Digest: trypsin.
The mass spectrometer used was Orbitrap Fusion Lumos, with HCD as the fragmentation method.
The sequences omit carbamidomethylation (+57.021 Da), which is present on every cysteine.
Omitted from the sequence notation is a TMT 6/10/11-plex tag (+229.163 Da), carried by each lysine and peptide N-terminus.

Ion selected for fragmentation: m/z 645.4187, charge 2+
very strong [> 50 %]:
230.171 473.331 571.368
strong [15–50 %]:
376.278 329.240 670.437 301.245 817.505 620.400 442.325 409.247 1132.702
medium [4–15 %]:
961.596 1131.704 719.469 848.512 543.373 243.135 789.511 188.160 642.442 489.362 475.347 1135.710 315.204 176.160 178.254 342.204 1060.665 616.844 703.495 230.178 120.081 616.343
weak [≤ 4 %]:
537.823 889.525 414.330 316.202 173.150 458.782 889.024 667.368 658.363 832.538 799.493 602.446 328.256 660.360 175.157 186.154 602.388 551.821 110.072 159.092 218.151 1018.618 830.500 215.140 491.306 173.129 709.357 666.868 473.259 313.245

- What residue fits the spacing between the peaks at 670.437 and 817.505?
  With a residue mass of 147.068, phenylalanine (F) matches the gap of 147.068.

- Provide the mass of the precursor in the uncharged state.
  With 1.00728 as the proton mass, (m/z − 1.00728) × 2 = 1288.823 Da.

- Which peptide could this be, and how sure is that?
  #1 VLEVFPK (0.99)

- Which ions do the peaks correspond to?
  120.081 imm(F), 215.140 LE-CO internal, 230.171 whole tag, 243.135 LE internal, 301.245 a1, 329.240 b1, 342.204 LEV internal, 376.278 y1, 414.330 a2, 442.325 b2, 473.331 y2, 543.373 a3, 571.368 b3, 602.388 y3-H2O, 620.400 y3, 642.442 a4, 670.437 b4, 719.469 y4, 789.511 a5, 799.493 b5-H2O, 817.505 b5, 830.500 y5-H2O, 848.512 y5, 961.596 y6

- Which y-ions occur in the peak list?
  y1, y2, y3, y4, y5 and y6.

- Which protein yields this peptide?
  Large ribosomal subunit protein uL24 (rplX, Q250M1), residues 30 to 36.